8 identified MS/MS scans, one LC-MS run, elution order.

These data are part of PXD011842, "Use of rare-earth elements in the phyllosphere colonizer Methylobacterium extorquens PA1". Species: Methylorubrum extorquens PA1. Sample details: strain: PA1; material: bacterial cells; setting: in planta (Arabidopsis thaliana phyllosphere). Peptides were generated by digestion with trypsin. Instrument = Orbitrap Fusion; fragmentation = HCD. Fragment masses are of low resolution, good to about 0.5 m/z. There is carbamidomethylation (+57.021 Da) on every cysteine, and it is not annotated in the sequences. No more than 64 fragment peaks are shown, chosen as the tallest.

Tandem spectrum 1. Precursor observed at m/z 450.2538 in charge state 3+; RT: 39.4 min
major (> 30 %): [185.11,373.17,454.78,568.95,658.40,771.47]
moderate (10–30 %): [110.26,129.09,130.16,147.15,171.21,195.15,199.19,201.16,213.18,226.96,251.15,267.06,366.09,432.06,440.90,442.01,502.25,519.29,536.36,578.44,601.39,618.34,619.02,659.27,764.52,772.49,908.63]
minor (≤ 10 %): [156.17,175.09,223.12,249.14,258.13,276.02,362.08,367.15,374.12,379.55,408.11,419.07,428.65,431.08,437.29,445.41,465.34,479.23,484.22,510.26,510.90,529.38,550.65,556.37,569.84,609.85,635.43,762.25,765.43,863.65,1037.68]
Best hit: IVVEHLGVEPEK (firm)
PTMs: none | Molecular formula: C61H101N15O19 | From protein: Acyl carrier protein (acpP, A9W067) | Precursor neutral mass: 1347.740 Da
Ions assigned: [(129.09, "y1-H2O"), (147.15, "y1"), (185.11, "a2"), (195.15, "b2-H2O"), (213.18, "b2"), (373.17, "y3"), (374.12, "y3 13C"), (454.78, "y8++"), (484.22, "y4-H2O"), (502.25, "y4"), (510.26, "y9-H2O++"), (519.29, "y9++"), (568.95, "y10++"), (578.44, "b5"), (601.39, "y5"), (618.34, "y11++"), (658.40, "y6"), (659.27, "y6 13C"), (771.47, "y7"), (772.49, "y7 13C"), (908.63, "y8"), (1037.68, "y9")]

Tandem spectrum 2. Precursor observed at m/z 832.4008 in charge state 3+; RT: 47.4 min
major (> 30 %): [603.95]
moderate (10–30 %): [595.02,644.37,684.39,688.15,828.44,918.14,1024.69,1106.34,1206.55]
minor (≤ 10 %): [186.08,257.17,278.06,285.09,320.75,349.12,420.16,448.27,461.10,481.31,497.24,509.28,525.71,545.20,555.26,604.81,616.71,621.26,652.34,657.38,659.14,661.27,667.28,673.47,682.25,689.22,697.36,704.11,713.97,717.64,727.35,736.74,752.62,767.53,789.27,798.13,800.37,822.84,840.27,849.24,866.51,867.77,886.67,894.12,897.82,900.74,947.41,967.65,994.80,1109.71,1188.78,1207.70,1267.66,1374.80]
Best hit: GGAVYNVTDDEPAPPQTVTEHAAR (good)
PTMs: none | Molecular formula: C106H163N31O39 | From protein: SDR family oxidoreductase (KEC54_13385, A0AAX3WM22) | Precursor neutral mass: 2494.181 Da
Ions assigned: [(186.08, "b3"), (285.09, "b4"), (448.27, "b5"), (545.20, "b6-NH3"), (555.26, "y10++"), (603.95, "y11++"), (644.37, "b7-NH3"), (661.27, "b7"), (684.39, "y6"), (688.15, "y13++"), (752.62, "y14++"), (866.51, "y8-H2O"), (918.14, "y17++"), (967.65, "y18++"), (1024.69, "y19++"), (1106.34, "y20++"), (1109.71, "y10"), (1206.55, "y11"), (1207.70, "y11 13C"), (1374.80, "y13")]

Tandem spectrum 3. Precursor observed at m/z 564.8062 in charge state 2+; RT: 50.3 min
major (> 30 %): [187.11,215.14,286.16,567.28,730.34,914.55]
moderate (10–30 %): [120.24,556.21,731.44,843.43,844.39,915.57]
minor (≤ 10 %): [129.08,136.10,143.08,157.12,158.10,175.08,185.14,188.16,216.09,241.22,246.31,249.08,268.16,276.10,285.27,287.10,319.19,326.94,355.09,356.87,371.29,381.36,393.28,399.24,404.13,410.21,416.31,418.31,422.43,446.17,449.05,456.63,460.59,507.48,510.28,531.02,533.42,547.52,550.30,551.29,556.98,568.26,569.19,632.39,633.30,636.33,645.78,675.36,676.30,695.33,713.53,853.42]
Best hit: TLALYGTYAR (firm)
PTMs: none | Molecular formula: C52H81N13O15 | Precursor neutral mass: 1127.598 Da
Ions assigned: [(136.10, "Y immonium"), (157.12, "y1-H2O"), (175.08, "y1"), (187.11, "a2"), (215.14, "b2"), (268.16, "b3-H2O"), (286.16, "b3"), (371.29, "a4"), (399.24, "b4"), (510.28, "y4"), (550.30, "y5-NH3"), (567.28, "y5"), (568.26, "y5 13C"), (730.34, "y6"), (731.44, "y6 13C"), (843.43, "y7"), (844.39, "y7 13C"), (914.55, "y8"), (915.57, "y8 13C")]

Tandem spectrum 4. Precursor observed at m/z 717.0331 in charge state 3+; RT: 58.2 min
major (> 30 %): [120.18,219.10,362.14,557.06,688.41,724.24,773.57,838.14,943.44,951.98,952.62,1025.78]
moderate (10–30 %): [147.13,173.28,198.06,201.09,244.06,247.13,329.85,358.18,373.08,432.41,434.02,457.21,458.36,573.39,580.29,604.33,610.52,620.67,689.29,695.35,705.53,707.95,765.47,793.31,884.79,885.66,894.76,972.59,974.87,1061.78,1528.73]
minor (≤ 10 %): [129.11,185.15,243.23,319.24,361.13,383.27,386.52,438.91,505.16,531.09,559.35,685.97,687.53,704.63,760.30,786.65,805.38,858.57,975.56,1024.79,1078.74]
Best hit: VFDLEVASENREQAEATLK (firm)
PTMs: none | Molecular formula: C92H149N25O34 | From protein: Phosphoribosylformylglycinamidine synthase subunit PurS (purS, A0AAX3WGC4) | Precursor neutral mass: 2148.077 Da
Ions assigned: [(120.18, "F immonium"), (129.11, "y1-H2O"), (147.13, "y1"), (219.10, "a2"), (243.23, "y2-NH3"), (247.13, "b2"), (361.13, "y3"), (362.14, "b3"), (432.41, "y4"), (457.21, "b4-H2O"), (580.29, "y10++"), (604.33, "b5"), (688.41, "y12++"), (695.35, "b12++"), (724.24, "y13++"), (760.30, "y7"), (773.57, "y14++"), (838.14, "y15++"), (894.76, "y16++ or b16++"), (951.98, "y17++"), (1025.78, "y18++"), (1528.73, "y14-NH3")]

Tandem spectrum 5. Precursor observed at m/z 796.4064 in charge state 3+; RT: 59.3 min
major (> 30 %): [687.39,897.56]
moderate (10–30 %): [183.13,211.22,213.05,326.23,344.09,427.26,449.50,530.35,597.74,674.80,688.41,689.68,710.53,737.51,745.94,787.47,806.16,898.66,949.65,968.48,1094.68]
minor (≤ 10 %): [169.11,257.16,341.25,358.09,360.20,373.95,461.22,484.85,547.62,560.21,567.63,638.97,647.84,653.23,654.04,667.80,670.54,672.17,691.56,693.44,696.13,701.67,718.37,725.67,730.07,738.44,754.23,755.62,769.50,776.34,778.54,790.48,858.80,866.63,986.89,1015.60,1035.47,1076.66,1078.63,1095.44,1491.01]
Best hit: GANDPGRPDITPDIAPLPESAQR (good)
PTMs: none | Molecular formula: C101H163N31O36 | From protein: GTP cyclohydrolase 1 (folE, Q84FV8) | Precursor neutral mass: 2386.197 Da
Ions assigned: [(341.25, "b4-NH3"), (358.09, "b4"), (427.26, "a5"), (449.50, "y8++"), (461.22, "y4"), (484.85, "y9++"), (647.84, "y12++"), (654.04, "b13++"), (687.39, "y6"), (688.41, "y6 13C"), (710.53, "b14++"), (790.48, "prec-H2O+++"), (897.56, "y8"), (898.66, "y8 13C"), (968.48, "y9"), (1015.60, "y19++"), (1076.66, "b11-H2O"), (1094.68, "b11")]

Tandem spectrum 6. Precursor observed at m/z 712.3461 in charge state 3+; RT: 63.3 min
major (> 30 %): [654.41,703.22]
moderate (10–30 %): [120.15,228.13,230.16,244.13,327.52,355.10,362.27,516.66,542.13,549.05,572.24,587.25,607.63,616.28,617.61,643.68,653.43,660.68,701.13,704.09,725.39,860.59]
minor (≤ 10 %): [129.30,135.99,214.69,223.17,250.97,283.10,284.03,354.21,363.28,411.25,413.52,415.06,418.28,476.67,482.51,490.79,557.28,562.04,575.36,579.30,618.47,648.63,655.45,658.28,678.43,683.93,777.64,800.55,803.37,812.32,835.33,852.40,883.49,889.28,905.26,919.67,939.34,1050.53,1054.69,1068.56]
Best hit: YSPAGQDIAFMTQAPGQQPK (good)
PTMs: none | Molecular formula: C94H143N25O30S | From protein: Tol-Pal system protein TolB (tolB, A0AAX3WHL1) | Precursor neutral mass: 2134.016 Da
Ions assigned: [(120.15, "F immonium"), (135.99, "Y immonium"), (223.17, "a2"), (244.13, "y2"), (250.97, "b2 or y4++"), (354.21, "y3-H2O"), (355.10, "y3-NH3"), (557.28, "y5"), (587.25, "b6-NH3"), (654.41, "y6"), (655.45, "y6 13C"), (725.39, "y7"), (1050.53, "b10"), (1068.56, "y10-NH3")]

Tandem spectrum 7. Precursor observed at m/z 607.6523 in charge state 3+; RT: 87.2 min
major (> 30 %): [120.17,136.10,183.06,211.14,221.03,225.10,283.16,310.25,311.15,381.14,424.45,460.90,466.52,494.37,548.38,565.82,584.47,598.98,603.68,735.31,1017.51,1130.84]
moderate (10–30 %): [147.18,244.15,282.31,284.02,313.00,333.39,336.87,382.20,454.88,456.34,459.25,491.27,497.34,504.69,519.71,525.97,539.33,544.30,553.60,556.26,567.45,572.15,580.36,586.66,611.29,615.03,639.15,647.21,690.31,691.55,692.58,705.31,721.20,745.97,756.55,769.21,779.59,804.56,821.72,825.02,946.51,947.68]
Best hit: YFAPLVIAGFMETHPK (firm)
PTMs: none | Molecular formula: C88H129N19O21S | Precursor neutral mass: 1819.935 Da
Ions assigned: [(120.17, "F immonium"), (136.10, "Y immonium"), (147.18, "y1"), (244.15, "y2"), (283.16, "a2"), (311.15, "b2"), (381.14, "y3"), (553.60, "y15+++"), (565.82, "y10++"), (611.29, "y5"), (691.55, "b6"), (804.56, "b7"), (946.51, "y8"), (1017.51, "y9")]

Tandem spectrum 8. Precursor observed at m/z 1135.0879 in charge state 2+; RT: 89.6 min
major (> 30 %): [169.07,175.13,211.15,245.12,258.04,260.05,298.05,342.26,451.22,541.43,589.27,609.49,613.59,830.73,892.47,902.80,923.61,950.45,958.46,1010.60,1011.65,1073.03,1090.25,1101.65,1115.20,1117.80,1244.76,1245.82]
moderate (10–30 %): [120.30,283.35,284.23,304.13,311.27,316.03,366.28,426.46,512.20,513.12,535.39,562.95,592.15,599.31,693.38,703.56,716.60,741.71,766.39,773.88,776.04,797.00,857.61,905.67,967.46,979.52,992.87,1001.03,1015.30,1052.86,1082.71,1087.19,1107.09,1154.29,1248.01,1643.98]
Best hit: IMAYFGAGTLYASPARQEPIL (good)
PTMs: none | Molecular formula: C105H161N25O29S | Precursor neutral mass: 2268.161 Da
Ions assigned: [(120.30, "F immonium"), (245.12, "b2 or y2"), (342.26, "y3"), (451.22, "a4"), (541.43, "y10++"), (599.31, "y5"), (923.61, "y8"), (1010.60, "y9"), (1011.65, "y9 13C"), (1244.76, "y11"), (1245.82, "y11 13C"), (1643.98, "y16")]